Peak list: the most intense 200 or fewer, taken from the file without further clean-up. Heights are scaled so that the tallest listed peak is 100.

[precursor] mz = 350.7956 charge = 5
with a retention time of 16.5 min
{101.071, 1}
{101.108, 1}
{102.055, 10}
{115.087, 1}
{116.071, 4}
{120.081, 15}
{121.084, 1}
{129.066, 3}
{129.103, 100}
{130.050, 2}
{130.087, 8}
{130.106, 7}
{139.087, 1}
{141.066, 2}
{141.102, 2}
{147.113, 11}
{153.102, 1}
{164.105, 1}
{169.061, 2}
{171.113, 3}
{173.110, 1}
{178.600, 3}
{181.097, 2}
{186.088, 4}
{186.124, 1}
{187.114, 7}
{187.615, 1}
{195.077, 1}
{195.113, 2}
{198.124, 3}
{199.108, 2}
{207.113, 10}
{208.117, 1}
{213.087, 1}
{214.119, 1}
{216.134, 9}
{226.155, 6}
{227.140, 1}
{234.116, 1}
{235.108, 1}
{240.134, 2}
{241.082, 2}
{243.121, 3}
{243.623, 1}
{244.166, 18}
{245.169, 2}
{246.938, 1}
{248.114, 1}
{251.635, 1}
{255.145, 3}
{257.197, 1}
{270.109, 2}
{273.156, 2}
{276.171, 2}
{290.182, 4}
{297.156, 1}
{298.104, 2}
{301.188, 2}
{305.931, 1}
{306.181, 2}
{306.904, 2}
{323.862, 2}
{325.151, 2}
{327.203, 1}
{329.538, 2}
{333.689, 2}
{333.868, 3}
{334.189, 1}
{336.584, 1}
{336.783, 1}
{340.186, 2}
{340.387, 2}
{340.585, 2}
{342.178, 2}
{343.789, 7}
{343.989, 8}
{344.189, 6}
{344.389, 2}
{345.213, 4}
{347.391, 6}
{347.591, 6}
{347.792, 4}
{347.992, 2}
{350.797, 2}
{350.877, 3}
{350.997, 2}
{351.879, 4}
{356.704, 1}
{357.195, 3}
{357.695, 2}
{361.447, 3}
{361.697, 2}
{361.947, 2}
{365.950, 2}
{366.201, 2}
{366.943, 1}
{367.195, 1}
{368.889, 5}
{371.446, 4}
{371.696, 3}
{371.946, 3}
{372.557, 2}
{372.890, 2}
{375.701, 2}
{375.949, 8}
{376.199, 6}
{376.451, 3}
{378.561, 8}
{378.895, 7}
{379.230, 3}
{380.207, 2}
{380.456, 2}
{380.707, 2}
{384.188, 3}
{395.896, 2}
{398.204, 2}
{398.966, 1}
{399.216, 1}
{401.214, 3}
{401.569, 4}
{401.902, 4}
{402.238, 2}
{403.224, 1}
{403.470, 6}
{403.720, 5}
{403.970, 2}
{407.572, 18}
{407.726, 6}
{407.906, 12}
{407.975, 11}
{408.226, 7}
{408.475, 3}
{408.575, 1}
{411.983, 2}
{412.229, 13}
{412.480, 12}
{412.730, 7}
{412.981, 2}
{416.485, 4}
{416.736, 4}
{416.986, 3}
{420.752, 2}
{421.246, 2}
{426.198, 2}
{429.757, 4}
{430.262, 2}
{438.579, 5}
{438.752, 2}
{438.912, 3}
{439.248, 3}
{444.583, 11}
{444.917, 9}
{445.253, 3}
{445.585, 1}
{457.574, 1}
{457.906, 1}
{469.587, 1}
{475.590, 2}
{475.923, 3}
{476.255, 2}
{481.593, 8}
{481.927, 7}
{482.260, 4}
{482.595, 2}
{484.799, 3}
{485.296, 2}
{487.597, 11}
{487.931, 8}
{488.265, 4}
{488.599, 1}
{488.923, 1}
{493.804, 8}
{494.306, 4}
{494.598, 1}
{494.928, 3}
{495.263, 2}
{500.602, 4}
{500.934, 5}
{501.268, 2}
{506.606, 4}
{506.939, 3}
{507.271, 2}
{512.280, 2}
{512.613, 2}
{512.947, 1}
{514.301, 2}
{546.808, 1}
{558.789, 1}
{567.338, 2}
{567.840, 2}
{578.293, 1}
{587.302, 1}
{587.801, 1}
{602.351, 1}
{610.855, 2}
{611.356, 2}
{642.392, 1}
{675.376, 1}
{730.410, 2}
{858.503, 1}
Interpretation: SKGQESFKKQEKTPK
Confidence in the match: 0.99
Modified residues: none | Elemental formula: C76H128N22O25 | Theoretical neutral mass: 1748.9421 Da | Error: -0.3 ppm | Explained intensity: 43% | Backbone bonds with an ion: 12 of 14 | Source protein: Nucleophosmin (NPM1, P06748) | Position in protein: 222-236 | Precursor neutral mass: 1748.942 Da
Peak annotations: 147.113 y1, 244.166 y2, 345.213 y3, 173.110 y3 2+, 602.351 y5, 730.410 y6, 858.503 y7, 429.757 y7 2+, 493.804 y8 2+, 329.538 y8 3+, 567.338 y9 2+, 378.561 y9 3+, 610.855 y10 2+, 407.572 y10 3+, 675.376 y11 2+, 512.280 y13 3+, 216.134 b2, 273.156 b3, 401.214 b4, 129.103 y1-H2O, 130.087 y1-NH3, 226.155 y2-H2O, 227.140 y2-NH3, 327.203 y3-H2O, 164.105 y3-H2O 2+, 356.704 y6-H2O 2+, 357.195 y6-NH3 2+, 420.752 y7-H2O 2+, 421.246 y7-NH3 2+, 484.799 y8-H2O 2+, 198.124 b2-H2O, 199.108 b2-NH3, 255.145 b3-H2O, 384.188 b4-NH3, 347.391 prec-NH3 5+, 350.797 prec 5+, 514.301 internal KKQE, 101.071 imm. Q, 101.108 imm. K, 102.055 imm. E, 120.081 imm. F, 121.084 imm. F 13C, 130.106 y1-H2O 13C, 245.169 y2 13C, 347.591 prec-NH3 5+ 13C, 347.792 prec-NH3 5+ 13C2, 347.992 prec-NH3 5+ 13C3, 350.997 prec 5+ 13C, 357.695 y6-NH3 2+ 13C, 378.895 y9 3+ 13C, 379.230 y9 3+ 13C2, 407.906 y10 3+ 13C, 430.262 y7 2+ 13C, 494.306 y8 2+ 13C, 512.613 y13 3+ 13C, 512.947 y13 3+ 13C2, 567.840 y9 2+ 13C, 611.356 y10 2+ 13C

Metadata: This sample is of Homo sapiens origin. Experimental condition: strain: K562; material: cytoplasmic fraction; extract: total protein; method: nanoLC-MS/MS Q Exactive Plus, data-dependent. The digestion used trypsin. Fragmentation method: HCD.